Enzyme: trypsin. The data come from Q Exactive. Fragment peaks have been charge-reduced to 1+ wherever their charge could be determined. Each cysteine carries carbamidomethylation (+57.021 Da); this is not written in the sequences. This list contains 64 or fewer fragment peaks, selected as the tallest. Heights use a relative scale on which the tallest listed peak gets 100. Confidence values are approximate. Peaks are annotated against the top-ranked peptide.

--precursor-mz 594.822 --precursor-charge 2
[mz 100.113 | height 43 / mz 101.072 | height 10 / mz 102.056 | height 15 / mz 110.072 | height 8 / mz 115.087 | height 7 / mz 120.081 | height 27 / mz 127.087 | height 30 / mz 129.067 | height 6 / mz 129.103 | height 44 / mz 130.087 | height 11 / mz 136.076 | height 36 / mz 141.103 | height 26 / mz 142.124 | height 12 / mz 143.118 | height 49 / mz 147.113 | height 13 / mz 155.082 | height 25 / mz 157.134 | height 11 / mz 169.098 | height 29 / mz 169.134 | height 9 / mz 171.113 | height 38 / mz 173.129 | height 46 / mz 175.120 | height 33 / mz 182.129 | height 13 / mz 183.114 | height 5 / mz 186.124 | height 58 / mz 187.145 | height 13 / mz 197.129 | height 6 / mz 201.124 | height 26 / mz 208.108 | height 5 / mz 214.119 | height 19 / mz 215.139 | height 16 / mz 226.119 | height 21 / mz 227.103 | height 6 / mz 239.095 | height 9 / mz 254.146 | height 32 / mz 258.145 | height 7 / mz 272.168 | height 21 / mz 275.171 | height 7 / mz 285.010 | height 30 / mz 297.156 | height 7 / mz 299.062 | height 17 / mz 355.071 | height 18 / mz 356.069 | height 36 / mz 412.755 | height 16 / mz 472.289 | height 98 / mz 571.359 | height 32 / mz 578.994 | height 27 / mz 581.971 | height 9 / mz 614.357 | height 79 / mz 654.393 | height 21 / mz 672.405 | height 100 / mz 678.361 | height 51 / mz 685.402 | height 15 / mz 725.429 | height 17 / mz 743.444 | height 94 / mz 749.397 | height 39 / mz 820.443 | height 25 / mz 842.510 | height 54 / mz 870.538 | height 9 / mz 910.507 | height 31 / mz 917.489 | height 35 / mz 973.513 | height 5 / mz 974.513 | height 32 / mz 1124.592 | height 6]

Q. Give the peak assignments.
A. y1+ at 175.120; y6+ at 678.361; y7+ at 749.397; y8+ at 820.443; y9+ at 917.489; y10+ at 974.513; b2+ at 215.139; y7-CH4SO+ at 685.402; y10-CH4SO+ at 910.507; b2-H2O+ at 197.129; a2+ at 187.145

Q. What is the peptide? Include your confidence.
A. ITGPAAGVM[Oxidation]TVR (confidence 0.95)